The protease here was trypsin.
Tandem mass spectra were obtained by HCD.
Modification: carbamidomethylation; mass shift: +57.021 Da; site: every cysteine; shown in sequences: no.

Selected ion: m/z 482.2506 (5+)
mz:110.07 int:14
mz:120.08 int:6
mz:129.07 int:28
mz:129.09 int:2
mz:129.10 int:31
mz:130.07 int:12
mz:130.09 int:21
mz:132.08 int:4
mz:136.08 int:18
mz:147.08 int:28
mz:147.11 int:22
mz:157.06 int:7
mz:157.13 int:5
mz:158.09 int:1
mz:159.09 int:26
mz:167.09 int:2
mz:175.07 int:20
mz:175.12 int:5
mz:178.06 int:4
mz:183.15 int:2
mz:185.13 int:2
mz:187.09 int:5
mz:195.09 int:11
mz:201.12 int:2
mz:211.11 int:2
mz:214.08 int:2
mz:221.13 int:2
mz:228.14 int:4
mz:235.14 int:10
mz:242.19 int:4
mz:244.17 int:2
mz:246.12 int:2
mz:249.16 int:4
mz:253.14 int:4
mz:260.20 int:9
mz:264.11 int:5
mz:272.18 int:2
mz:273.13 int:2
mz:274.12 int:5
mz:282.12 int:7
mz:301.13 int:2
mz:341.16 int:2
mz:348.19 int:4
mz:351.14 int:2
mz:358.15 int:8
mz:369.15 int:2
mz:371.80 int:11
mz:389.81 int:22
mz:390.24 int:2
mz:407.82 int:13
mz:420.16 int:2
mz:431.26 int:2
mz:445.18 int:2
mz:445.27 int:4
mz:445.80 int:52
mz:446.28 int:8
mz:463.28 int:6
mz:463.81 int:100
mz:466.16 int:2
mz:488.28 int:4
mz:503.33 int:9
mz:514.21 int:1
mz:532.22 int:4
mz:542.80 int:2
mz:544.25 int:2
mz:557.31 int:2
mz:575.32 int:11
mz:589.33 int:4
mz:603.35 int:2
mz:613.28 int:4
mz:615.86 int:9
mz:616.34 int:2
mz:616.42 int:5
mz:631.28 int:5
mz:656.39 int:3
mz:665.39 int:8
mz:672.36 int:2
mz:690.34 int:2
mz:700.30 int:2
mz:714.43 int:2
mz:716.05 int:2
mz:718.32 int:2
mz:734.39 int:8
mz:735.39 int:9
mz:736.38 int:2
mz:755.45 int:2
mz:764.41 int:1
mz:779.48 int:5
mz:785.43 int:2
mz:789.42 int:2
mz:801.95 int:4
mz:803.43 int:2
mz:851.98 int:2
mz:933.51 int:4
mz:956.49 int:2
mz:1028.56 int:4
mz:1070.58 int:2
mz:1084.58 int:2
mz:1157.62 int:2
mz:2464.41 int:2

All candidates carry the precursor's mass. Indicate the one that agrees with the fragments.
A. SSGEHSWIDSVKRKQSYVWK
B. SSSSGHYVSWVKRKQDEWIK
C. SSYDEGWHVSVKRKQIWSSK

Answer: B

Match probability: 99%
Assignments: 147.11 -> y1, 260.20 -> y2, 446.28 -> y3, 575.32 -> y4, 690.34 -> y5, 615.86 -> y9++, 665.39 -> y10++, 801.95 -> y12++, 716.05 -> y17+++, 175.07 -> b2, 129.10 -> y1-H2O, 130.09 -> y1-NH3, 242.19 -> y2-H2O, 557.31 -> y4-H2O, 1084.58 -> y8-H2O, 542.80 -> y8-H2O++, 157.06 -> b2-H2O, 147.08 -> a2, 264.11 -> int. SGH-H2O, 282.12 -> int. SGH, 358.15 -> int. GHY, 369.15 -> int. SSGH, 445.18 -> int. SGHY, 110.07 -> imm. H, 136.08 -> imm. Y, 159.09 -> imm. W